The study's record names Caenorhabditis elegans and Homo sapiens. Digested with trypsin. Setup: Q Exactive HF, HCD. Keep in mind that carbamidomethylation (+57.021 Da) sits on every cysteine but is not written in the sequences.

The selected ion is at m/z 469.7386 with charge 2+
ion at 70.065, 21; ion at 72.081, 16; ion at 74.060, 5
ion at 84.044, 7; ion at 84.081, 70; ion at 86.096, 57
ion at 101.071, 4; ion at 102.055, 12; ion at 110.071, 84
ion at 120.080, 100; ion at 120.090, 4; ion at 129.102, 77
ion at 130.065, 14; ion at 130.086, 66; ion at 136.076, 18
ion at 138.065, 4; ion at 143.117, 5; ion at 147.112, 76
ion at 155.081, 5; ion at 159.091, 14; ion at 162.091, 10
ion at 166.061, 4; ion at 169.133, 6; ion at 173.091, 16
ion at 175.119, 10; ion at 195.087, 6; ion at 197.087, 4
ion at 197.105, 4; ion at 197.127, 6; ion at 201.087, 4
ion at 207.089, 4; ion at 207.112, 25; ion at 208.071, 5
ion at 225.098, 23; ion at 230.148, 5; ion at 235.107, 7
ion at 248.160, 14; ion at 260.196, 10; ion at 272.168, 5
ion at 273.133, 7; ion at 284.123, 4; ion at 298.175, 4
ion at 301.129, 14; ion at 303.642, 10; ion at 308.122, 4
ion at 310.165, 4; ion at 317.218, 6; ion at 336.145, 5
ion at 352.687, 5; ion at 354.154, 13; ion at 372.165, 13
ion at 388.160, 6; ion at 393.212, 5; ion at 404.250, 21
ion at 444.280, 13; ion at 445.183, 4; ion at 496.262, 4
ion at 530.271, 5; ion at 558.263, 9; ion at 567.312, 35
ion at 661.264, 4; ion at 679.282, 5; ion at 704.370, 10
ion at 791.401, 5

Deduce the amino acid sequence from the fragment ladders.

The uncharged mass of the precursor at m/z 469.7386 (2+) is 937.463 Da.

y series | from C-terminus | start H2O + H+ (19.018):
y1 147.112: +128.094 = K
y2 260.196: +113.084 = L/I
y3 317.218: +57.022 = G
y4 404.250: +87.032 = S
y5 567.312: +163.062 = Y
y6 704.370: +137.058 = H
y7 791.401: +87.031 = S
Gap between the last y ion and the whole peptide (MH+): 147.07 = F

With a proton (1.007) as the starting point, the b ladder from the N-terminus reads:
b2 235.107: +234.100 = perhaps A + Y, or F + S, or H + P (order unknown)
b3 372.165: +137.058 = H
b? 679.282: +307.117 = perhaps C(+57.02) + F (order unknown)
(MH+ - H2O) less the final b ion: 241.18 = perhaps K + L/I (order unknown)

The matched peptide is FSHYSGLK, calculated mass 937.466 Da. Telling L from I takes more than these masses.

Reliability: 99%
Assigned peaks: 147.112 [y1], 260.196 [y2], 317.218 [y3], 404.250 [y4], 567.312 [y5], 704.370 [y6], 352.687 [y6²⁺], 791.401 [y7], 235.107 [b2], 372.165 [b3], 679.282 [b6], 129.102 [y1-H2O], 130.086 [y1-NH3], 354.154 [b3-H2O], 661.264 [b6-H2O], 207.112 [a2], 207.089 [int SH-H2O], 225.098 [int SH], 273.133 [int HY-CO], 301.129 [int HY], 308.122 [int YSG], 388.160 [int SHY], 445.183 [int HYSG], 84.081 [Imm-K-NH3], 86.096 [Imm-L/I], 110.071 [Imm-H], 120.080 [Imm-F], 136.076 [Imm-Y]